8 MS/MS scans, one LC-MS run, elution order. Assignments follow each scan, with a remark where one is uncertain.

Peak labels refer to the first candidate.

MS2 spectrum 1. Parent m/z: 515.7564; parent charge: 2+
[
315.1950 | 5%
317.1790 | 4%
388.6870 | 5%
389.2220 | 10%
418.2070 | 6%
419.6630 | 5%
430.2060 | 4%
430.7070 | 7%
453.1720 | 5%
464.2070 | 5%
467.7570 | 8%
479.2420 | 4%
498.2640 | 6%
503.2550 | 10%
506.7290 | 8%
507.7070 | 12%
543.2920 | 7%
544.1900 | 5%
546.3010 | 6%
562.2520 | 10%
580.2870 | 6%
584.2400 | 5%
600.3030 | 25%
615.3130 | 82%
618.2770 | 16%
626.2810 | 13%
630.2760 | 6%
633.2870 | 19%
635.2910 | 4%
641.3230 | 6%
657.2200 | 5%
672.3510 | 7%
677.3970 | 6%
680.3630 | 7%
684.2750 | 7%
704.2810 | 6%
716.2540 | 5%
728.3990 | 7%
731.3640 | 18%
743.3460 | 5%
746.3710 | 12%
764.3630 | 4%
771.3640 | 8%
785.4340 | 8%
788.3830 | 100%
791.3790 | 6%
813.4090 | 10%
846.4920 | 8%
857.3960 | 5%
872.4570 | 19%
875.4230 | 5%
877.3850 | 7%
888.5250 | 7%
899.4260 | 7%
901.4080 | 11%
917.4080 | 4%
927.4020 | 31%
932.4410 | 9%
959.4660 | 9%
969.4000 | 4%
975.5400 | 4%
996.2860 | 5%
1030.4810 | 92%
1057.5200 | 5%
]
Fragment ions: [(615.3130, "y6+"), (728.3990, "y7+"), (785.4340, "y8+"), (872.4570, "y9+")]
Suggested sequence: ASSGINGAPTR, 0.90
Bond coverage: 4 of 10
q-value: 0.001
Organism: Periconia digitata
Measured neutral mass: 1029.498 Da
Residues whose order the peaks leave open: A1-S2, N6-R11

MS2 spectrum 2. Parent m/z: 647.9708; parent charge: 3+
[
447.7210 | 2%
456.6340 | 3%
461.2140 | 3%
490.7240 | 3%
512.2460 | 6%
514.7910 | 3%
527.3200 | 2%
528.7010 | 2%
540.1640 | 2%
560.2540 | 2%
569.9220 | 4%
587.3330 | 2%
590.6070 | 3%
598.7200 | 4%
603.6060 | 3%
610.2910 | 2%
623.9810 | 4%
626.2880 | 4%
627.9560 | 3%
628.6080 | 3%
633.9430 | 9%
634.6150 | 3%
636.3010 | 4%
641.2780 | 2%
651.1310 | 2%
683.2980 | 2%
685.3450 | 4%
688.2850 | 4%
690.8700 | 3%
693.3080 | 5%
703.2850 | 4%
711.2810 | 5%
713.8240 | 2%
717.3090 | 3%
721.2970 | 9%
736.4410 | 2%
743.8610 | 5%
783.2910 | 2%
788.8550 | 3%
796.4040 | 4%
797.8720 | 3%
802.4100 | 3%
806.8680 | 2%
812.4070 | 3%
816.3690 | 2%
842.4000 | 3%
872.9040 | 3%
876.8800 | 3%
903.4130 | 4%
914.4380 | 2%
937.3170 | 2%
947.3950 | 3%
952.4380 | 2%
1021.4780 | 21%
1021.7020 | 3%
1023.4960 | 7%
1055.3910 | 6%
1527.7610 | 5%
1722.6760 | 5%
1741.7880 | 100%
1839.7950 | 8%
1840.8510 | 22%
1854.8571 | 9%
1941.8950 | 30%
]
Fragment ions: [(461.2140, "b8++"), (683.2980, "a6+"), (711.2810, "b6+"), (797.8720, "y14-H2O++"), (806.8680, "y14++"), (903.4130, "b8-H2O+"), (1021.4780, "y9+"), (1741.7880, "y15+"), (1840.8510, "y16+"), (1941.8950, "precursor+")]
Suggested sequence: TVEEDHPIPEAVDEAYK, 0.90
Bond coverage: 5 of 16
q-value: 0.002
Organism: Periconia digitata
Measured neutral mass: 1940.891 Da
Residues whose order the peaks leave open: E4-H6, P7-I8, P9-K17

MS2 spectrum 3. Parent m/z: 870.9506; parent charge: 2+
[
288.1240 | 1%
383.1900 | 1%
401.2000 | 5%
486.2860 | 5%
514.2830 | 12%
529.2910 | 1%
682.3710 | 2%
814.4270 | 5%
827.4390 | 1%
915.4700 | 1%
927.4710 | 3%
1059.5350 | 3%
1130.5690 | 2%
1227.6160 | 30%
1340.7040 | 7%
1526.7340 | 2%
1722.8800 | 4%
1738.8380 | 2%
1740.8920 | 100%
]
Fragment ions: [(383.1900, "b4-H2O+"), (401.2000, "b4+"), (486.2860, "a5+"), (514.2830, "b5+"), (529.2910, "y5+"), (682.3710, "b7+"), (814.4270, "y8+"), (915.4700, "y9+"), (927.4710, "b10+"), (1059.5350, "y11+"), (1130.5690, "y12+"), (1227.6160, "y13+"), (1340.7040, "y14+"), (1526.7340, "y16+"), (1740.8920, "precursor+")]
Suggested sequence: LTGELPAGSTPTSPVADK, 0.90
Bond coverage: 8 of 17
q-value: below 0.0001
Organism: Periconia digitata
Measured neutral mass: 1739.887 Da
Residues whose order the peaks leave open: L1-T2, G3-E4, G8-S9, P11-S13, P14-K18

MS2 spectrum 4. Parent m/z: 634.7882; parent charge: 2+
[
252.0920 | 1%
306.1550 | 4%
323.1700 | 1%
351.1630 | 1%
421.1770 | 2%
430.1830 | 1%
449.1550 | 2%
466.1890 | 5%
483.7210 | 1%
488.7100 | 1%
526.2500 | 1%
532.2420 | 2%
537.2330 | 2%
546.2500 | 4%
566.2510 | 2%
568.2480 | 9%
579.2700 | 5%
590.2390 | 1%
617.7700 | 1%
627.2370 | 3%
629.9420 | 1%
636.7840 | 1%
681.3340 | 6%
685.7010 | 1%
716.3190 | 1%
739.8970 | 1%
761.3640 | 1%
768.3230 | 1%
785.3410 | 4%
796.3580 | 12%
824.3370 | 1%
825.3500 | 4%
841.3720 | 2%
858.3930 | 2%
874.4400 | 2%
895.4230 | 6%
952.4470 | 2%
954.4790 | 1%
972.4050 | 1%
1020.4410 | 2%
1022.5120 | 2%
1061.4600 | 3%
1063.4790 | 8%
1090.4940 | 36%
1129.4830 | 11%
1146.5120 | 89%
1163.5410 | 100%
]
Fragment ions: [(825.3500, "y6+"), (874.4400, "y7-CH4SO+")]
Suggested sequence: GC[+57.0215]LIM[+15.9949]DTTWR, 0.60 / anything else, 0.40
Measured neutral mass: 1267.562 Da

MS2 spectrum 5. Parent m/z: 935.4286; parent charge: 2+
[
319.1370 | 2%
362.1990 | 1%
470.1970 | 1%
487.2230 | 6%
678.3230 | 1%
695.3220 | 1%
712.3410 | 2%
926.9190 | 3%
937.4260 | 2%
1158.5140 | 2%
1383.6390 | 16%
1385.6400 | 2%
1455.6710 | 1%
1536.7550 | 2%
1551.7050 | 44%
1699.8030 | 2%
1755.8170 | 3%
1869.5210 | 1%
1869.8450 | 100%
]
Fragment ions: [(319.1370, "b3+"), (362.1990, "y4+"), (470.1970, "b5-NH3+"), (487.2230, "b5+"), (678.3230, "y7+"), (695.3220, "b7-NH3+"), (712.3410, "b7+"), (926.9190, "precursor-NH3++"), (1158.5140, "y11+"), (1383.6390, "y13+"), (1551.7050, "y15+"), (1755.8170, "y17+"), (1869.8450, "precursor+")]
Suggested sequence: NGFPAPQGPYYC[+57.0215]GVGTGK, 0.90
Bond coverage: 6 of 17
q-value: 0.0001
Organism: Periconia digitata
Measured neutral mass: 1868.843 Da
Residues whose order the peaks leave open: G2-F3, P4-A5, P6-Q7, G8-Y11, C12-V14, G15-K18

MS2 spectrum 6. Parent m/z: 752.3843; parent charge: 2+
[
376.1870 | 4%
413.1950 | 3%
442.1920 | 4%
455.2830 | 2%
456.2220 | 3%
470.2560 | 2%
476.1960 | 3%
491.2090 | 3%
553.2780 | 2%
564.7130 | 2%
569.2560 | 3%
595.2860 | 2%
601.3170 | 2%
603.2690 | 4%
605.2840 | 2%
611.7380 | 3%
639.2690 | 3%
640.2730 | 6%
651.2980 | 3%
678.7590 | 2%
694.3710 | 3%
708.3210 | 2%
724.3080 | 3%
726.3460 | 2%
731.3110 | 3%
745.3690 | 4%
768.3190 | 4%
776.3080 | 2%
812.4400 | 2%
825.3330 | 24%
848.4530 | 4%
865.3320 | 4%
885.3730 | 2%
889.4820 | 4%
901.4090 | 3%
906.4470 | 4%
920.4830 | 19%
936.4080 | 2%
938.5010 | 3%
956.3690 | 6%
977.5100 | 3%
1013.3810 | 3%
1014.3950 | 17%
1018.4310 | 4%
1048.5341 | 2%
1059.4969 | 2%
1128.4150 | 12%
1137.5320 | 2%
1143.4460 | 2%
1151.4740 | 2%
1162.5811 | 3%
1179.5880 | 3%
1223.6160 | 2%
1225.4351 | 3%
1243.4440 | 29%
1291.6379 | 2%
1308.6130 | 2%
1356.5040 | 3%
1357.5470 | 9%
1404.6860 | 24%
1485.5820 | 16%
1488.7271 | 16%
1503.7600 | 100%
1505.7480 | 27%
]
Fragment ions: [(456.2220, "b4+"), (639.2690, "b6-NH3+"), (848.4530, "y8+"), (977.5100, "y9+"), (1048.5341, "y10+"), (1162.5811, "y11-NH3+"), (1179.5880, "y11+"), (1404.6860, "y13+"), (1503.7600, "precursor+")]
Suggested sequence: VPQMAESITEGTLK, 0.90
Bond coverage: 5 of 13
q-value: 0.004
Organism: Periconia digitata
Measured neutral mass: 1502.754 Da
Residues whose order the peaks leave open: P2-Q3, S7-K14
Likely co-fragmented peptide: FLDDGMGEYDDAR [z=2] - b4+ 491.2090, y7+ 825.3330, b8+ 865.3320, y8+ 956.3690, y9+ 1013.3810, y10+ 1128.4150, y11+ 1243.4440

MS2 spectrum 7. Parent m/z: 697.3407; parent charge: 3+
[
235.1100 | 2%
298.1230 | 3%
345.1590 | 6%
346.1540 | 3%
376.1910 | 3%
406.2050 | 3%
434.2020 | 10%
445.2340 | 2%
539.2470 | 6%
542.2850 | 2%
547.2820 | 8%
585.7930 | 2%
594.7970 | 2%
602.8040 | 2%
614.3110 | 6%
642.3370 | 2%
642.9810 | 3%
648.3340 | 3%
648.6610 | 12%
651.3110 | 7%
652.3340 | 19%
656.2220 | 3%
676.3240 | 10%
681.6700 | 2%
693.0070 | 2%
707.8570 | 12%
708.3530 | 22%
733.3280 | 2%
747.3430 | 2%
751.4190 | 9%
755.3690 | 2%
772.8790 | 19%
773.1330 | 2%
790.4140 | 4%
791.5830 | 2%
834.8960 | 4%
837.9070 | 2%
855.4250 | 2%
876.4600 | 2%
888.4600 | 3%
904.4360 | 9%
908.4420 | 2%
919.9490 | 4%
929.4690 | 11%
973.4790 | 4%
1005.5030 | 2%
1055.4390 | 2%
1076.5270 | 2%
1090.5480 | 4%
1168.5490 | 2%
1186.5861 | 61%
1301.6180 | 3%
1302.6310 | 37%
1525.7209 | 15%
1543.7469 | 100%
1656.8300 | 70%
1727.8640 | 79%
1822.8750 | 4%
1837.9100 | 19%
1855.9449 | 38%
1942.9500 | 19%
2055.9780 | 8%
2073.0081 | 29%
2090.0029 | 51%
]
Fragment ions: [(235.1100, "b2+"), (345.1590, "b3-H2O+"), (376.1910, "y3+"), (406.2050, "a4+"), (434.2020, "b4+"), (539.2470, "y4+"), (547.2820, "b5+"), (648.3340, "a6+"), (651.3110, "y11++"), (652.3340, "y5+"), (676.3240, "b6+"), (707.8570, "y12++"), (751.4190, "y6+"), (855.4250, "y15-H2O++"), (888.4600, "y7+"), (904.4360, "b8+"), (919.9490, "y16-NH3++"), (1186.5861, "y10+"), (1301.6180, "y11+"), (1525.7209, "y13-H2O+"), (1543.7469, "y13+"), (1656.8300, "y14+"), (1727.8640, "y15+"), (1837.9100, "y16-H2O+"), (1855.9449, "y16+"), (1942.9500, "y17+")]
Suggested sequence: FSQAIELDPSNHVLYSNR, 0.99
Bond coverage: 13 of 17
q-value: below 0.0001
Organism: Periconia digitata
Measured neutral mass: 2089.000 Da
Residues whose order the peaks leave open: P9-N11, S16-R18

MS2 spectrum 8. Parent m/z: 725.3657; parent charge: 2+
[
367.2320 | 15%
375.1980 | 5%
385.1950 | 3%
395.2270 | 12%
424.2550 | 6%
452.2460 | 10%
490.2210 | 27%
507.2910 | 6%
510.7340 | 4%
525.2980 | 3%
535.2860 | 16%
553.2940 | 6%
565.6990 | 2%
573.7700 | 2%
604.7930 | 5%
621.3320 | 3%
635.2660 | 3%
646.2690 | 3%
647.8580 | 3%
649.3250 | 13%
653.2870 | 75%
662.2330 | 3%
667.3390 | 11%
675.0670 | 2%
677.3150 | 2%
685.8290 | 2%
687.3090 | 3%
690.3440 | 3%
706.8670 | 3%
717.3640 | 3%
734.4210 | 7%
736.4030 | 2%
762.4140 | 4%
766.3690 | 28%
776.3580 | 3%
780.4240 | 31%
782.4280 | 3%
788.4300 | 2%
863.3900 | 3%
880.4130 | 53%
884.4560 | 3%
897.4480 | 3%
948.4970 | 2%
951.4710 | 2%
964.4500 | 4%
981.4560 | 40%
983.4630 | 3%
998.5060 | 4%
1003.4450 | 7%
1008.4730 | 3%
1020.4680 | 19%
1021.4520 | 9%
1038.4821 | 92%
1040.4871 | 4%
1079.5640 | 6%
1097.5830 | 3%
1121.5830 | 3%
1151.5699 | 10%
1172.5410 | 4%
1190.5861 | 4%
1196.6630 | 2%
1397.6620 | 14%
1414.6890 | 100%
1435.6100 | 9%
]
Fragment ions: [(375.1980, "y3+"), (395.2270, "b4-NH3+"), (452.2460, "b5-NH3+"), (490.2210, "y4+"), (510.7340, "y9-H2O++"), (553.2940, "b6-NH3+"), (604.7930, "y11++"), (653.2870, "y5+"), (667.3390, "b7-NH3+"), (766.3690, "y6+"), (780.4240, "b8-NH3+"), (863.3900, "y7-NH3+"), (880.4130, "y7+"), (981.4560, "y8+"), (1020.4680, "y9-H2O+"), (1021.4520, "y9-NH3+"), (1038.4821, "y9+"), (1151.5699, "y10+"), (1190.5861, "y11-H2O+")]
Suggested sequence: QLGLGTNIYDAER, 0.99
Bond coverage: 9 of 12
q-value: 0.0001
Organism: Periconia digitata
Measured neutral mass: 1448.717 Da
Residues whose order the peaks leave open: Q1-L2, A11-R13

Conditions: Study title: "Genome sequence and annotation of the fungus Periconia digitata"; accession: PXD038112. Source organism: Periconia digitata. Conditions of this sample: strain: Y3 (CNCM I-4278); material: mycelium. The protein sample was treated with trypsin for digestion. Acquisition instrument: timsTOF Pro.